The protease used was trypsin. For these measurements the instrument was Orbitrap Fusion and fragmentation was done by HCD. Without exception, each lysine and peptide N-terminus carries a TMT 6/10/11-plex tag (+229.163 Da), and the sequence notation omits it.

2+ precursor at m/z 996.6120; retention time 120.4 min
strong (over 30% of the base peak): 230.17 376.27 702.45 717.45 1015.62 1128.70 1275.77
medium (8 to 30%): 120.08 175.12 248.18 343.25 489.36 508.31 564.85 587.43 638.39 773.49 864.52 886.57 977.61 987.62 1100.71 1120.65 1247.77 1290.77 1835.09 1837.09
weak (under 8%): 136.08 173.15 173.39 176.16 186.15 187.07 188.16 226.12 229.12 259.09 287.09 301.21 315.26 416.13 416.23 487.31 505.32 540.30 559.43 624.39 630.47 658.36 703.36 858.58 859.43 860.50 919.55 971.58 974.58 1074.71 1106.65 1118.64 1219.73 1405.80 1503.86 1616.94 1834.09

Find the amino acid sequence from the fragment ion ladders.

The neutral mass of the precursor (m/z 996.6120, 2+) is 1991.209 Da.

y ions: C-terminus first, starting mass water plus a proton (19.018):
y1 376.27: +357.25 = K(+229.16)
y2 489.36: +113.09 = L/I
y4 717.45: +228.09 = possibly M + P, or N + N
y5 864.52: +147.07 = F
y6 977.61: +113.09 = L/I
y7 1106.65: +129.04 = E
y8 1219.73: +113.08 = L/I
y9 1290.77: +71.04 = A
y10 1405.80: +115.03 = D
End of the y ladder to MH+: 586.42 = K(+229.16) with the terminal +229.16

b ladder from the N-terminus, baseline proton = 1.007:
b1 587.43: +586.42 = K(+229.16) with the terminal +229.16
b2 702.45: +115.02 = D
b3 773.49: +71.04 = A
b4 886.57: +113.08 = L/I
b5 1015.62: +129.05 = E
b6 1128.70: +113.08 = L/I
b7 1275.77: +147.07 = F
b9 1503.86: +228.09 = possibly M + P, or N + N
b10 1616.94: +113.08 = L/I
Interval from the last b ion to the full peptide (MH+ less H2O): 357.27 = K(+229.16)

The steps fix KDALELF<gap 228.09>LK, where a mass stands for residues that they leave open. L stands for leucine or isoleucine, which have the same mass.

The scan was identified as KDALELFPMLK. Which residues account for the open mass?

- PM: calculated 228.093, observed 228.09
Whole peptide: calculated 1991.210 Da, measured 1991.209.

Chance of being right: 99%
Peak annotations: 120.08 is F immonium, 187.07 is int DA, 230.17 is tag ion, 376.27 is y1, 489.36 is y2, 508.31 is b5++, 559.43 is a1, 564.85 is b6++, 587.43 is b1, 638.39 is b7++, 702.45 is b2, 717.45 is y4, 773.49 is b3, 858.58 is a4, 864.52 is y5, 886.57 is b4, 977.61 is y6, 987.62 is a5, 1015.62 is b5, 1100.71 is a6, 1106.65 is y7, 1128.70 is b6, 1219.73 is y8, 1247.77 is a7, 1275.77 is b7, 1290.77 is y9, 1405.80 is y10, 1503.86 is b9, 1616.94 is b10